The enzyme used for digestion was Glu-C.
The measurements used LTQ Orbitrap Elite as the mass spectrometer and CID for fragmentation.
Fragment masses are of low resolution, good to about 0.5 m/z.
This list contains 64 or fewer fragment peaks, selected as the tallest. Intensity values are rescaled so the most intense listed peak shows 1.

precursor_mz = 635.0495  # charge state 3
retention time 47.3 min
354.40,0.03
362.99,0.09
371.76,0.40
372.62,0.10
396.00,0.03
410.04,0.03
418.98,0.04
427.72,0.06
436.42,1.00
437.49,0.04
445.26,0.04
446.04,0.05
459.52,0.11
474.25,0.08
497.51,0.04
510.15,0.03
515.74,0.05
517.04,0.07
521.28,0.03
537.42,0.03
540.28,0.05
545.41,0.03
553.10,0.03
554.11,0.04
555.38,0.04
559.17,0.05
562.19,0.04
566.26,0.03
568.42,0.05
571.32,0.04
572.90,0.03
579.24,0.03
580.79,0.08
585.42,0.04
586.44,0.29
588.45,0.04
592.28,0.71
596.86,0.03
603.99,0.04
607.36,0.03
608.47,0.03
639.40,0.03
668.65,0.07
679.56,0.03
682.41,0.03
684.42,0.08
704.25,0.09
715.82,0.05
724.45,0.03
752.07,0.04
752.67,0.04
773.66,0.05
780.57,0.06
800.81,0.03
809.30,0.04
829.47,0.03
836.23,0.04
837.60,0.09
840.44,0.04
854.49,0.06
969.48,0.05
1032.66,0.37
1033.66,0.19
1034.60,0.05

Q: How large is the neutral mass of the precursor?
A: 1902.127 Da, where the mass equals 3 times (m/z − 1.00728).

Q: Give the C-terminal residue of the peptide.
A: Glutamate (E)

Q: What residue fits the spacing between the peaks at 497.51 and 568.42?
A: Observed 70.91, residue mass 71.04, matched to alanine (A).

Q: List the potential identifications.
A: VLKRALVHDGLARGIRE (prob. 0.99)

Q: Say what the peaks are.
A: 474.25 (y(4)), 436.42 (y(8)^2), 704.25 (y(13)^2), 497.51 (b(4)), 568.42 (b(5) +A), 780.57 (b(7) +LV), 459.52 (b(8)^2 +H), 1032.66 (b(9) +D), 586.44 (b(16)^3), 1033.66 (b(9) M+1)

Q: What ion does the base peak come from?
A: m/z 436.42 represents y(8)^2, namely the last 8 residues (GLARGIRE), charge 2+.

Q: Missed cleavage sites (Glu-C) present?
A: None were missed.

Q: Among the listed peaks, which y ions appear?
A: y4, y8 and y13.